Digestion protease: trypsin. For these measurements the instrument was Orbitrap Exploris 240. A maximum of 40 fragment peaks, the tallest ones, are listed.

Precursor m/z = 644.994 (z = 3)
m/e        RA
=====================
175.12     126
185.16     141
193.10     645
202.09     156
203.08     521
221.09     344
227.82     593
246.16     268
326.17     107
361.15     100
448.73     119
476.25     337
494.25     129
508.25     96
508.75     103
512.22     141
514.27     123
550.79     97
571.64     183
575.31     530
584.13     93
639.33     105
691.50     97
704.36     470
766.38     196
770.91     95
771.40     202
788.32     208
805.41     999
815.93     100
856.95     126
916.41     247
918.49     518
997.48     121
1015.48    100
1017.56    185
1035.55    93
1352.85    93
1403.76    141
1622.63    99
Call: GYATHEEKVLTEVTEAR
Conf.: almost certain
Next best: -
PTMs: none; Molecular formula: C83H133N23O30; Explained intensity: 72%; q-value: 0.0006
Identified fragments:
y7	805.41
a2	193.10
y5	575.31
b2-H2O	203.08
y8	918.49
y6	704.36
b2	221.09
y4	476.25
y2	246.16
b8	916.41
b7	788.32
y9	1017.56
y15³⁺	571.64
b5-H2O	512.22
y12	1403.76
y1	175.12
y15²⁺	856.95
b9-H2O	997.48
parent-NH3³⁺	639.33
b9²⁺ 13C	508.75
b9	1015.48
b9²⁺	508.25
y13²⁺	770.91